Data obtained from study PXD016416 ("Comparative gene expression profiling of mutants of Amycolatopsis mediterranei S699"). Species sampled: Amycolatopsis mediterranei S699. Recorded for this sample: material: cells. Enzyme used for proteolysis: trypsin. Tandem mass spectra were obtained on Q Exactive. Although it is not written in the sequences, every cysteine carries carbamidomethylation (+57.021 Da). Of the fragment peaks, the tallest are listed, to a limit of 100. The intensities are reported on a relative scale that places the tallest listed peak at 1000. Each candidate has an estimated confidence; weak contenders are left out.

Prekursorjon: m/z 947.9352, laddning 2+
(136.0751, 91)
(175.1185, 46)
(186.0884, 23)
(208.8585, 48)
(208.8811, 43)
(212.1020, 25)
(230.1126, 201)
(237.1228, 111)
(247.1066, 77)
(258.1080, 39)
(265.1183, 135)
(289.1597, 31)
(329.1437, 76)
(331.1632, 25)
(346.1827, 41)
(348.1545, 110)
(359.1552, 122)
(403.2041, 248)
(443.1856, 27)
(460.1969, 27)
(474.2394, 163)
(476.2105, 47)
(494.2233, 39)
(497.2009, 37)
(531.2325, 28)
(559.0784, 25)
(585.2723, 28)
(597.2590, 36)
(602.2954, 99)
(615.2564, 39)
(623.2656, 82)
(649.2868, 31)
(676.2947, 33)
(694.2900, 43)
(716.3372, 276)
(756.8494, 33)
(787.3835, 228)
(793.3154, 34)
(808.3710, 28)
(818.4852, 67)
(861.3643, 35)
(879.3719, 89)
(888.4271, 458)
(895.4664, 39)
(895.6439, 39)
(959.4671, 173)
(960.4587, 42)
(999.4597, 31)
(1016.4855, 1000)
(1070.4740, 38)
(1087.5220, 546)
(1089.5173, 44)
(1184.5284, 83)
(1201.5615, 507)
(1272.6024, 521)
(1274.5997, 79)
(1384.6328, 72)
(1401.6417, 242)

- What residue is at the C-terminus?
  Arginine, written R.

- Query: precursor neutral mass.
  Taking the proton mass 1.00728 off the m/z and then multiplying by 2 gives 1893.856 Da.

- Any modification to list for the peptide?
  No.

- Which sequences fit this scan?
  YTTQEANAGATANQAGGNR [high]

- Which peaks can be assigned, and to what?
    136.0751 immonium Y
  175.1185 y1
  186.0884 internal-AN
  212.1020 internal-TQ-18
  230.1126 internal-TQ
  237.1228 a2
  247.1066 b2-18
  258.1080 internal-QE
  265.1183 b2
  289.1597 y2
  329.1437 internal-QEA
  331.1632 internal-TTQ
  346.1827 y3
  348.1545 b3-18
  359.1552 internal-TQE
  403.2041 y4
  443.1856 internal-QEAN
  474.2394 y5
  476.2105 b4-18
  494.2233 b4
  585.2723 y6-17
  602.2954 y6
  623.2656 b5
  676.2947 b6-18
  716.3372 y7
  787.3835 y8
  861.3643 b8-18
  888.4271 y9
  959.4671 y10
  999.4597 y11-17
  1016.4855 y11
  1087.5220 y12
  1184.5284 y13-17
  1201.5615 y13
  1272.6024 y14
  1401.6417 y15

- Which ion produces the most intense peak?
  m/z 1016.4855 is labelled y11, which refers to the last 11 residues (GATANQAGGNR), charge 1+.

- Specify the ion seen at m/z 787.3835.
  Ion y8 is the peak at m/z 787.3835: the last 8 residues (ANQAGGNR), charge 1+.